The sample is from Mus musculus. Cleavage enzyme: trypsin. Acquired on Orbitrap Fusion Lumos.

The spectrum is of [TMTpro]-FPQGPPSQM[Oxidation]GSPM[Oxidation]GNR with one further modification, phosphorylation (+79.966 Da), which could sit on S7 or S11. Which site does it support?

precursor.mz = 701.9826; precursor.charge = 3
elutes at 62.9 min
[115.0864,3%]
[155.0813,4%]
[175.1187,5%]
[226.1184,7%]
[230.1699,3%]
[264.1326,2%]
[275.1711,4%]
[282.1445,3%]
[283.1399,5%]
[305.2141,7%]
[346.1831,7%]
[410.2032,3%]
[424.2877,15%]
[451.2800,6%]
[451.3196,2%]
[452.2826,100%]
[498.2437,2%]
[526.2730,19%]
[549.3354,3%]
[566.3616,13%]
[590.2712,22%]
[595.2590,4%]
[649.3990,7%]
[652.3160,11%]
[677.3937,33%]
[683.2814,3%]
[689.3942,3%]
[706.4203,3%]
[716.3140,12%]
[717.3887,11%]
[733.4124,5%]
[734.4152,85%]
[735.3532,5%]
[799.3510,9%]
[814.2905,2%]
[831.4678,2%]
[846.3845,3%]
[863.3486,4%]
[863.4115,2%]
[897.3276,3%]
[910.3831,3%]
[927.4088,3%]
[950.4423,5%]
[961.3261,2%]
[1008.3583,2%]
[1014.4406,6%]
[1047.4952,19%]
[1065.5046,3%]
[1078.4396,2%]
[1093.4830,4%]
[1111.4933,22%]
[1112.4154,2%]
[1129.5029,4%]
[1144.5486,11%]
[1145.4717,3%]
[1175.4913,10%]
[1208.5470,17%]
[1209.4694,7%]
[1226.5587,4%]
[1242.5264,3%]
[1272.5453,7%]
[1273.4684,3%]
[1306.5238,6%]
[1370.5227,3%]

The peptide is [TMTpro]-FPQGPPSQM[Oxidation]GS[Phospho]PM[Oxidation]GNR; the site is S11. y(7) at 814.2905 and y(8) at 961.3261 will fit S11 but will not fit S7.

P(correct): 0.99
Fragment ions:
155.0813 → GP internal
175.1187 → y(1)
226.1184 → PQ internal
264.1326 → PPS-18 internal
282.1445 → PPS internal
283.1399 → PQG internal
305.2141 → cleaved tag
346.1831 → y(3)
410.2032 → PPSQ internal
424.2877 → a(1)
452.2826 → b(1)
526.2730 → y(5)-64
549.3354 → b(2)
590.2712 → y(5)
649.3990 → a(3)
677.3937 → b(3)
706.4203 → a(4)
716.3140 → y(7)-98
717.3887 → b(4)-17
734.4152 → b(4)
814.2905 → y(7)
831.4678 → b(5)
863.3486 → y(8)-98
897.3276 → y(8)-64
961.3261 → y(8)
1078.4396 → y(10)-98
1112.4154 → y(10)-64
1175.4913 → y(11)-98
1209.4694 → y(11)-64
1272.5453 → y(12)-98
1273.4684 → y(11)
1306.5238 → y(12)-64
1370.5227 → y(12)